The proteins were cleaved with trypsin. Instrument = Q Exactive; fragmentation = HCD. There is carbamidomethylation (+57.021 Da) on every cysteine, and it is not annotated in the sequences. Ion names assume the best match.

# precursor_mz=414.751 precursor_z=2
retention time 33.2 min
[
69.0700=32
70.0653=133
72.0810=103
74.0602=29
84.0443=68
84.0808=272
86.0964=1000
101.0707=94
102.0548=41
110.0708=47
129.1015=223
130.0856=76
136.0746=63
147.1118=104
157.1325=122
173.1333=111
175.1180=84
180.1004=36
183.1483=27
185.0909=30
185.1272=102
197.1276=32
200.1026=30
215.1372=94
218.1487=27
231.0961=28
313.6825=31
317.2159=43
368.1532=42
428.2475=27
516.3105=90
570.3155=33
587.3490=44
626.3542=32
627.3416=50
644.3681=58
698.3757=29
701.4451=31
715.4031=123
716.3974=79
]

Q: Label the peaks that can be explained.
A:
- 147.1118: y1
- 317.2159: y3
- 516.3105: y5
- 644.3681: y6
- 715.4031: y7
- 185.1272: b2
- 129.1015: y1-H2O
- 130.0856: y1-NH3
- 428.2475: y4-NH3
- 627.3416: y6-NH3
- 698.3757: y7-NH3
- 157.1325: a2
- 200.1026: int AQ
- 84.0443: imm Q-NH3
- 84.0808: imm K-NH3
- 86.0964: imm L/I
- 101.0707: imm Q

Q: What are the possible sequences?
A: IAQAQGLK [99%]

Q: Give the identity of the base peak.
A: The ion imm L/I gives the peak at m/z 86.0964; it corresponds to the immonium ion of leucine or isoleucine.

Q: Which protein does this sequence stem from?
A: Adenosine 5'-monophosphoramidase HINT2 (Hint2, Q9D0S9), residues 121 to 128.

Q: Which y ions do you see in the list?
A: y1, y3, y5, y6 and y7.